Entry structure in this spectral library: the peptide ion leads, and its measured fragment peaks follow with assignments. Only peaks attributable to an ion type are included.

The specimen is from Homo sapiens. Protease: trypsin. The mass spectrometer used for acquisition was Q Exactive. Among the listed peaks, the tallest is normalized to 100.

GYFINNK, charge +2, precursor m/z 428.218
84.081	4	immonium K-NH3
86.096	14	immonium L/I
87.055	1	immonium N
120.080	33	immonium F
129.101	12	y1-H2O
136.074	30	immonium Y
147.112	3	y1
193.095	100	a2
221.090	26	b2
228.133	1	internal-IN
229.091	1	internal-NN
244.128	1	y2-NH3
261.155	10	y2
318.177	15	y5²⁺
340.159	1	a3
358.170	4	y3-NH3
368.158	5	b3
375.196	20	y3
399.707	2	y6²⁺
419.214	3	precursor-H2O²⁺
471.255	1	y4-NH3
488.279	22	y4
618.322	2	y5-NH3
635.346	44	y5
Confidence in the match: 99%

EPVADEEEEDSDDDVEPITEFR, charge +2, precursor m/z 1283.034
259.090	2	internal-EE
286.138	1	internal-VAD
308.159	1	b3-H2O
316.113	1	internal-ADE
322.185	14	y2
374.118	2	internal-DEE
379.196	3	b4-H2O
445.153	2	internal-ADEE
451.226	10	y3
494.221	10	b5-H2O
503.157	1	internal-DEEE
552.272	24	y4
623.263	14	b6-H2O
752.305	11	b7-H2O
762.409	100	y6
873.438	1	y7-H2O
881.345	10	b8-H2O
891.449	40	y7
990.521	4	y8
1010.388	7	b9-H2O
1105.551	4	y9
1125.419	4	b10-H2O
1212.434	7	b11-H2O
1220.569	2	y10
1335.603	4	y11
1422.635	6	y12
1537.650	9	y13
1557.520	1	b14-H2O
1656.587	4	b15-H2O
1666.689	6	y14
1795.731	4	y15
1924.791	1	y16
Confidence in the match: 90%

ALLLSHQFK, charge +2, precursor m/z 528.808
84.044	5	immonium Q-NH3
84.081	7	immonium K-NH3
86.096	100	immonium L/I
110.071	3	immonium H
120.080	4	immonium F
129.101	12	y1-H2O
130.086	5	y1-NH3
147.112	16	y1
157.132	76	a2
173.127	12	internal-LS-CO
185.127	87	b2
199.179	14	internal-LL-CO
201.122	8	internal-LS
225.097	2	internal-SH
227.174	7	internal-LL
266.122	3	internal-HQ
294.178	7	y2
298.210	44	b3
380.209	5	y6²⁺
383.300	3	a4
404.227	3	y3-H2O
405.213	3	y3-NH3
411.293	4	b4
422.236	7	y3
436.750	25	y7²⁺
466.237	3	internal-LSHQ
493.292	6	y8²⁺
519.800	2	precursor-H2O²⁺
559.294	13	y4
646.325	48	y5
741.399	3	y6-H2O
759.411	49	y6
763.442	3	b7
872.492	35	y7
910.505	3	b8
Confidence in the match: 99%

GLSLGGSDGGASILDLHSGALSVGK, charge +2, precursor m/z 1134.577
204.132	19	y2
258.143	12	b3
353.216	9	b4-H2O
390.232	20	y4
631.375	12	y7
718.406	32	y8
855.462	33	y9
949.477	18	y21²⁺
968.546	38	y10
1049.540	14	y23²⁺
1083.561	12	y11
1125.578	100	precursor-H2O²⁺
1196.645	33	y12
1300.644	17	b15
1581.846	39	y17
1696.881	13	y18
1897.923	15	y21
Confidence in the match: 90%

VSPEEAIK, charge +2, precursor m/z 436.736
70.065	8	immonium P
72.081	46	immonium V
84.081	2	immonium K-NH3
86.096	4	immonium L/I
129.101	4	y1-H2O
130.085	2	y1-NH3
147.112	5	y1
159.112	40	a2
187.107	47	b2
199.106	1	internal-PE-CO
227.101	2	internal-PE
331.231	1	y3
343.688	100	y6²⁺
356.142	2	internal-PEE
387.203	8	y7²⁺
427.179	6	internal-PEEA
427.732	3	precursor-H2O²⁺
460.274	3	y4
540.261	3	internal-PEEAI
589.314	3	y5
686.367	35	y6
773.398	5	y7
Confidence in the match: 99%